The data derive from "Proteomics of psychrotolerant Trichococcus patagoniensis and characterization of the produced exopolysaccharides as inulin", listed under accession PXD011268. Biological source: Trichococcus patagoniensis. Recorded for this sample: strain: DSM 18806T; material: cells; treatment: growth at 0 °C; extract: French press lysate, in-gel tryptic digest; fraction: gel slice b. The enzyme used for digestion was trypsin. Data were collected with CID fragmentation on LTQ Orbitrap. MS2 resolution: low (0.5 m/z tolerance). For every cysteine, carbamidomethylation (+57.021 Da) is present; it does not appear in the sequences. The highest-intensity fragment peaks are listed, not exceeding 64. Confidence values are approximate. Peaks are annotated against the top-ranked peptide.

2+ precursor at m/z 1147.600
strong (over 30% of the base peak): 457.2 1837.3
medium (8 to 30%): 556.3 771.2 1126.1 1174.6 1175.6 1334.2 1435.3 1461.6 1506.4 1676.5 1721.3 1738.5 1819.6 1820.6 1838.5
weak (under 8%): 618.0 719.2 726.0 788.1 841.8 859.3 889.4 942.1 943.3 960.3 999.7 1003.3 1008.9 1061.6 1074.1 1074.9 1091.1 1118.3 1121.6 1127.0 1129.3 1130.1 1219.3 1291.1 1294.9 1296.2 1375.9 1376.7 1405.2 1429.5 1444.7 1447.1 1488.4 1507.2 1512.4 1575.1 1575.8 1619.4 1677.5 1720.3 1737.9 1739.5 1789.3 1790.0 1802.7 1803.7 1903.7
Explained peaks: 457.2 is y4, 556.3 is y5, 719.2 is y6, 889.4 is y8, 1003.3 is y9, 1118.3 is y10, 1219.3 is y11, 1334.2 is y12, 1435.3 is y13, 1506.4 is y14, 1619.4 is y15, 1676.5 is y16, 1903.7 is y18, 1008.9 is y19++, 618.0 is b5, 788.1 is b7, 859.3 is b8, 960.3 is b9, 1738.5 is b16, 1488.4 is y14-H2O, 771.2 is b7-NH3, 942.1 is b9-H2O, 943.3 is b9-NH3, 1721.3 is b16-NH3, 1819.6 is b17-H2O, 1507.2 is y14 iso1, 1677.5 is y16 iso1, 1739.5 is b16 iso1
ID: NYINIGIATDTDNGLYVPNVK, very strong
Mods: none | Explained intensity: 47% | Cleavages seen: 14 of 20 | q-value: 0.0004 | Protein: Dihydrolipoamide acetyltransferase component of pyruvate dehydrogenase complex (C8U37_101219, A0A2T5IRD0) | Position in protein: 406-426 | Measured neutral mass: 2293.185 Da